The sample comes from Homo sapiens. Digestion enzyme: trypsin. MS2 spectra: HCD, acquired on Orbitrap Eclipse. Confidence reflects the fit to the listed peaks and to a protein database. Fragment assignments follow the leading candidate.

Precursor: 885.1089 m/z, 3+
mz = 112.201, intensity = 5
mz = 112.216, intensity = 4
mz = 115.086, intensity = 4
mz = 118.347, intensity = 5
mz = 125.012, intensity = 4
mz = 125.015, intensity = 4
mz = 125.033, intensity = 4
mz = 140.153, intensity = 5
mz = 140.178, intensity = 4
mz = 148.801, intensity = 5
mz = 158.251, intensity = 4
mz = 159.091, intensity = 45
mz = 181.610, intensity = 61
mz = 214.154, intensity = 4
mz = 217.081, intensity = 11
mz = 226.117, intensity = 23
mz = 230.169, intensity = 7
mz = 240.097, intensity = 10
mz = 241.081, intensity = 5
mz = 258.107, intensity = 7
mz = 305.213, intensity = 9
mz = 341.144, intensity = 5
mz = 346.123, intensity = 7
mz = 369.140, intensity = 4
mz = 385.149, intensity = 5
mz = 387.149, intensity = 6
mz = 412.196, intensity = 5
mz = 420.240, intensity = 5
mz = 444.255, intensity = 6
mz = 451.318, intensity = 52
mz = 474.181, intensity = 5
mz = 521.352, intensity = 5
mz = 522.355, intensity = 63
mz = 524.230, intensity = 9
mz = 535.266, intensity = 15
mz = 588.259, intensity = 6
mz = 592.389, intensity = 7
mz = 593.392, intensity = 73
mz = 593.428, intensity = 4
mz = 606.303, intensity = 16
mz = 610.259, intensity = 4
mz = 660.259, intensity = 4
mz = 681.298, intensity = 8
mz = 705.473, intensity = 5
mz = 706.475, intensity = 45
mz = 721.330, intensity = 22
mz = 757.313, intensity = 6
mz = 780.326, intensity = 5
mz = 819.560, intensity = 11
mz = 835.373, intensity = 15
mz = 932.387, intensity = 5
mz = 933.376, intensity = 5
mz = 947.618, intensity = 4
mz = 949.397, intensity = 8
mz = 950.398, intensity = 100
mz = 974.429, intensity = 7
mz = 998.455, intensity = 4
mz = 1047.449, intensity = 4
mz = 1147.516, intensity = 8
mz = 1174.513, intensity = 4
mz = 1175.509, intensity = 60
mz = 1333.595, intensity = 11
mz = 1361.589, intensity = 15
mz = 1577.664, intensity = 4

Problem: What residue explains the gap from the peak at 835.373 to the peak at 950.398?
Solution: The distance between the peaks is 115.025, which fits the residue mass of aspartate (D), 115.027.

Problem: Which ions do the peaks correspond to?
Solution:
ion	m/z
immonium W	159.091
internal SE	217.081
internal PQ	226.117
internal EQ-18	240.097
internal EQ	258.107
tag ion	305.213
internal DPQ	341.144
internal SEE	346.123
internal EEQ-18	369.140
internal EEQ	387.149
internal PQW	412.196
b(1)	420.240
y(1)	451.318
internal SEEQ	474.181
y(2)	522.355
b(2)	535.266
y(3)	593.392
b(3)	606.303
y(4)	706.475
b(4)	721.330
internal PQWSEE	757.313
y(5)	819.560
b(5)	835.373
b(6)-18	932.387
b(6)-17	933.376
y(6)	947.618
b(6)	950.398
b(7)	1047.449
a(8)	1147.516
b(8)	1175.509
a(9)	1333.595
b(9)	1361.589
b(11)	1577.664

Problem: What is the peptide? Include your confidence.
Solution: {"[TMTpro]-DDAN[Deamidated]NDPQWSEEQLIAAK[TMTpro]": 0.98}

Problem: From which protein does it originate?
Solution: Bifunctional phosphoribosylaminoimidazole carboxylase/phosphoribosylaminoimidazole succinocarboxamide synthetase (PAICS, P22234), residues 132 to 149.